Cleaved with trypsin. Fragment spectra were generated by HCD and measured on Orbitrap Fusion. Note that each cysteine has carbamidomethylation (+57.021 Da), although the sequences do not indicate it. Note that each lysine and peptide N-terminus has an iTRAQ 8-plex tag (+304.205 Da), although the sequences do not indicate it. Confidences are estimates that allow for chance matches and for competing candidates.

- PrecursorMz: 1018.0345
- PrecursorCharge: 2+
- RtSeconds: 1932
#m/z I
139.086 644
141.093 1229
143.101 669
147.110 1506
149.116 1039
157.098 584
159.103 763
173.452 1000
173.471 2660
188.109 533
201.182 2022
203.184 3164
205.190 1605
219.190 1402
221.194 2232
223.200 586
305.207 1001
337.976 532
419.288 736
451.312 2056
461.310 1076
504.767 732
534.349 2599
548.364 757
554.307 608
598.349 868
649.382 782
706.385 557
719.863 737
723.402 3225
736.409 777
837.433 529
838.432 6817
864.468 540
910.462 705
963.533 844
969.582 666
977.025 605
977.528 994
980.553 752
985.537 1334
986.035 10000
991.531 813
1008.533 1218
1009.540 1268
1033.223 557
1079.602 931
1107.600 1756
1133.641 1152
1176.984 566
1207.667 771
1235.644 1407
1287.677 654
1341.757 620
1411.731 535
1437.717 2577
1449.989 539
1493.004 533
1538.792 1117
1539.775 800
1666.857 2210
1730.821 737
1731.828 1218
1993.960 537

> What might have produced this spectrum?
RFDDAVVQSDM(+15.99)K
Confidence in the match: 99%
Next best: none close

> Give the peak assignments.
m/z 305.21: intact tag
m/z 451.31: y1
m/z 461.31: b1
m/z 504.77: b6++
m/z 534.35: y2-CH4SO
m/z 554.31: b7++
m/z 598.35: y2
m/z 706.39: b3-NH3
m/z 723.40: b3
m/z 736.41: y4-CH4SO
m/z 838.43: b4
m/z 864.47: y5-CH4SO
m/z 910.46: y5-H2O
m/z 963.53: y6-CH4SO
m/z 986.04: p-CH4SO++
m/z 1008.53: b6
m/z 1009.54: b6 13C
m/z 1079.60: a7
m/z 1107.60: b7
m/z 1133.64: y8-CH4SO
m/z 1437.72: b10

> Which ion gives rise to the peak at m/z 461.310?
m/z 461.310 corresponds to b1, i.e. the first residue (R), charge 1+.